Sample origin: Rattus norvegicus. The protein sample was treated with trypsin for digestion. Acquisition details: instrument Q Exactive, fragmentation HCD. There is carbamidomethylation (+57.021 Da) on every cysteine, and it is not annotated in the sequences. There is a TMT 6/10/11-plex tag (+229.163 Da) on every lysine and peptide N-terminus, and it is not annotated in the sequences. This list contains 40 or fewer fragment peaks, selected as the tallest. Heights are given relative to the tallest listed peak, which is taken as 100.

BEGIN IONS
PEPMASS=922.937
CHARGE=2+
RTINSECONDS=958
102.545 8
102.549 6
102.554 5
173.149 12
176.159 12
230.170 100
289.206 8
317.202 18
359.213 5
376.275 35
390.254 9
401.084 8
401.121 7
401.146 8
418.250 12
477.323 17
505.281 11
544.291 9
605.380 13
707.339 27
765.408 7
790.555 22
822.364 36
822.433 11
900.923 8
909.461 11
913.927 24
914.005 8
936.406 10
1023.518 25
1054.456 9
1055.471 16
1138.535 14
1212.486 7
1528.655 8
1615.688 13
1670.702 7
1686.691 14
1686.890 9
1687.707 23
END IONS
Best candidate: STSSDDNSGCQTK
Confidence: 99%
Mods: only the fixed ones
Chemical formula: C66[13C]8H123N19[15N]2O31S
Theoretical neutral mass: 1843.8624 Da
Bonds covered: 11 of 12
Source protein: Transcobalamin-2 (Tcn2, Q9R0D6)
Location: 87-99
Precursor neutral mass: 1843.859 Da
Stretches of unproven order: S4-D5
Peak assignments: 376.275 -> y1, 477.323 -> y2, 605.380 -> y3, 765.408 -> y4, 822.433 -> y5, 909.461 -> y6, 1138.535 -> y8, 317.202 -> b1, 418.250 -> b2, 505.281 -> b3, 707.339 -> b5, 822.364 -> b6, 936.406 -> b7, 289.206 -> a1, 390.254 -> a2, 913.927 -> prec-H2O++, 230.170 -> tag ion